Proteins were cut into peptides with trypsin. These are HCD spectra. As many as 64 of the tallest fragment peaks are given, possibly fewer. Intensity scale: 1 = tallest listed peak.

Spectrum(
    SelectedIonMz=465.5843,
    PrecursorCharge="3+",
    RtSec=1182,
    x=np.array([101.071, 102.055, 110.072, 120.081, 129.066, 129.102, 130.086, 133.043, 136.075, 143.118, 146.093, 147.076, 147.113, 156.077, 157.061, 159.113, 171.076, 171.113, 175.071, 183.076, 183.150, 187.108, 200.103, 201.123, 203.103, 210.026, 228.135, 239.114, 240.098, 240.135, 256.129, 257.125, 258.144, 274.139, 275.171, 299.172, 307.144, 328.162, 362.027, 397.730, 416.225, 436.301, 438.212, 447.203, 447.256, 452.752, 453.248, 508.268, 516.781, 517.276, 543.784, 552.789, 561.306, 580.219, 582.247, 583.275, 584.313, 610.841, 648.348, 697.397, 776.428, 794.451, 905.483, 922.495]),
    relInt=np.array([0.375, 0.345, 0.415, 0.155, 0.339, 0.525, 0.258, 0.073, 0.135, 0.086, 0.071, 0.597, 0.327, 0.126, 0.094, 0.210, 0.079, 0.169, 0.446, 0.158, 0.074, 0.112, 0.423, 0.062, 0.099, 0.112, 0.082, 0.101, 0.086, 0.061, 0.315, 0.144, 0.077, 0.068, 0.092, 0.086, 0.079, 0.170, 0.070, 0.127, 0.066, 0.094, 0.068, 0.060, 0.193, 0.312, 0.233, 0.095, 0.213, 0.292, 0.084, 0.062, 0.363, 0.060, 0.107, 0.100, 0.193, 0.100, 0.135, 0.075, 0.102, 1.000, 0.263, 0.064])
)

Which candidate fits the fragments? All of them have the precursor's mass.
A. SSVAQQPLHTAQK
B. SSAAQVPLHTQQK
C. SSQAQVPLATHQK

It is A, SSVAQQPLHTAQK. Matching the b and y ions to the spectrum gives 11 for A, 4 for B and 9 for C.

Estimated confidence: 0.99
Peak labels:
ion	m/z
imm Q	101.071
imm H	110.072
y1-H2O	129.102
y1-NH3	130.086
VA-CO internal	143.118
a2	147.076
y1	147.113
b2-H2O	157.061
SV-CO internal	159.113
VA internal	171.113
b2	175.071
SV internal	187.108
AQ internal	200.103
HT internal	239.114
b3-H2O	256.129
QQ internal	257.125
y2-NH3	258.144
b3	274.139
y2	275.171
VAQ internal	299.172
AQQ internal	328.162
y7++	397.730
HTAQ internal	438.212
y4	447.256
y8-H2O++	452.752
y8-NH3++	453.248
y9-H2O++	516.781
y9-NH3++	517.276
y10-NH3++	552.789
y10++	561.306
y5	584.313
y11++	610.841
PLHTAQ internal	648.348
y6	697.397
y7	794.451
y8-NH3	905.483